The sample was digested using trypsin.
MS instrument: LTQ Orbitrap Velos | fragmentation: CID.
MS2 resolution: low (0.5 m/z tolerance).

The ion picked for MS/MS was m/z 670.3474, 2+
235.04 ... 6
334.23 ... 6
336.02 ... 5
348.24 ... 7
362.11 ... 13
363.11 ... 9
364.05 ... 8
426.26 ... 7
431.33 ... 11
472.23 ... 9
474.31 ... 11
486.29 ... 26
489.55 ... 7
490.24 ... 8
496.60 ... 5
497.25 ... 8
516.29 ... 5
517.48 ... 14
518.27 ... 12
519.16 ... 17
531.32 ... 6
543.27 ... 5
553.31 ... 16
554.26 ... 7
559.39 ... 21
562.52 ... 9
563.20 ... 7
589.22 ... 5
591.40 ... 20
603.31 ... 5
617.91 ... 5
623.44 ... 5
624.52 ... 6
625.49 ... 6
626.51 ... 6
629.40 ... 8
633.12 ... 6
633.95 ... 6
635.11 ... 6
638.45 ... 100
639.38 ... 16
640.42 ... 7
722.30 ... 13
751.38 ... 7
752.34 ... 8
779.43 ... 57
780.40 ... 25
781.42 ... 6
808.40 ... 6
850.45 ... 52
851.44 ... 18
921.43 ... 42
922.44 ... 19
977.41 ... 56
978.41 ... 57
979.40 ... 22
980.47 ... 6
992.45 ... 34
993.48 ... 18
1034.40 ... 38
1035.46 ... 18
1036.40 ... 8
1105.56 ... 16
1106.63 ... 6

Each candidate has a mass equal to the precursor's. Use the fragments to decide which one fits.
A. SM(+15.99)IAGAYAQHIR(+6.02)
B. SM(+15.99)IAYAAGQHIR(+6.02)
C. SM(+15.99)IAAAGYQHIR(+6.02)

SM(+15.99)IAAAGYQHIR(+6.02), candidate C. The matched b and y ions number 11 for A, 11 for B and 16 for C.

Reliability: 99%
Explained peaks: 779.43 -> y6+, 850.45 -> y7+, 921.43 -> y8+, 992.45 -> y9+, 780.40 -> y6+ M+1, 559.39 -> y4+, 922.44 -> y8+ M+1, 851.44 -> y7+ M+1, 993.48 -> y9+ M+1, 1105.56 -> y10+, 553.31 -> y10++, 722.30 -> y5+, 431.33 -> y3+, 472.23 -> b5-H2O+, 497.25 -> y9++, 490.24 -> b5+, 348.24 -> b3+, 235.04 -> b2+, 1106.63 -> y10+ M+1, 543.27 -> b6-H2O+